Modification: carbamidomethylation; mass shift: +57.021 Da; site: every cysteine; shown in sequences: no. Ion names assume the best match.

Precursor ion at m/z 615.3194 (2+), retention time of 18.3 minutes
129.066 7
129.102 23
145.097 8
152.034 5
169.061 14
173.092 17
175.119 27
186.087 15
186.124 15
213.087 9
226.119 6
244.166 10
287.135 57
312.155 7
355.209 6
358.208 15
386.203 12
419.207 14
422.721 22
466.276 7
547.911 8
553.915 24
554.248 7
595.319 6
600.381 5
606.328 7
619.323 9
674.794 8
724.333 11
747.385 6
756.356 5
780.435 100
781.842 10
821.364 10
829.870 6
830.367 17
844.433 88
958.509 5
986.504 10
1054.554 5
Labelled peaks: {"175.119": "y1 +R", "419.207": "y3 +PM[Oxidation]", "619.323": "y5 +TV", "747.385": "y6 +Q", "844.433": "y7 +P", "422.721": "y7^2", "173.092": "b2 +TA", "287.135": "b3 +N", "386.203": "b4 +V", "355.209": "y3-64", "780.435": "y7-64", "145.097": "a2", "358.208": "a4", "186.087": "AN internal", "226.119": "PQ internal"}
Best hit: TANVPQTVPM[Oxidation]R (firm, 99%)
Chemical formula: C51H88N16O17S
Precursor mass error: +0.7 ppm
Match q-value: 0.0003
Observed mass: 1228.624 Da

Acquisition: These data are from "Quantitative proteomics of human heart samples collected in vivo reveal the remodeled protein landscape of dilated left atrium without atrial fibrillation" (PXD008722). Organism: Homo sapiens. Sample conditions: material: right atrium biopsy; clinical group: mitral valve regurgitation; fraction: 6. The proteins underwent trypsin digestion. Run on Q Exactive, fragmented with HCD.